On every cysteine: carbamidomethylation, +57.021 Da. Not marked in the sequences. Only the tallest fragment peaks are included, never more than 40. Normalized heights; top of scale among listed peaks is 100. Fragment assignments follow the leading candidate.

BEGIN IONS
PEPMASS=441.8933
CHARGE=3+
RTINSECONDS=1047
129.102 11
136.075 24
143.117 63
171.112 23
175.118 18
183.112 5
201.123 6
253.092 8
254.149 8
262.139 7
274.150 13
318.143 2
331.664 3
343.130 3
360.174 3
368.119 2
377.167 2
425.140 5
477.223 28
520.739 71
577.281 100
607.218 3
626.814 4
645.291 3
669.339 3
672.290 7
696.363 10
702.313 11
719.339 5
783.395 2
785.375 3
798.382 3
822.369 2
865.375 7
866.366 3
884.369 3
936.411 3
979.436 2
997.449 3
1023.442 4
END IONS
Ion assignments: y1+ = 175.118 | y4++ = 274.150 | y5++ = 331.664 | y6+ = 719.339 | y6++ = 360.174 | y8++ = 477.223 | y9++ = 520.739 | y10++ = 577.281 | y11++ = 626.814 | b2+ = 171.112 | y5-NH3+ = 645.291 | y6-NH3+ = 702.313 | y7-NH3+ = 865.375 | y8-NH3+ = 936.411 | y9-NH3+ = 1023.442 | a2+ = 143.117 | int(LS-H2O) = 183.112 | int(LS) = 201.123 | Imm-Y = 136.075
Hits:
- AVLSAYGDESRR - 99%
Modifications: none
Cleavages seen: 8 of 11
Measured neutral mass: 1322.658 Da
Order not fixed by the main ion series: A5-Y6, E9-R11

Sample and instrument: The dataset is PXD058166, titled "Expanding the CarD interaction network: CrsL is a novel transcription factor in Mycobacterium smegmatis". Source species: Mycolicibacterium smegmatis. Experimental condition: material: cells; genotype: ApeB-FLAG; treatment: anhydrotetracycline induction; dose: 10 ng/mL anhydrotetracycline; time: stationary phase (24 h); medium: Middlebrook 7H9 with 0.2% glycerol and 0.05% Tween 80; extract: anti-FLAG immunoprecipitation eluate. The peptides come from proteins digested with trypsin. Data were collected with HCD fragmentation on Orbitrap Fusion Lumos.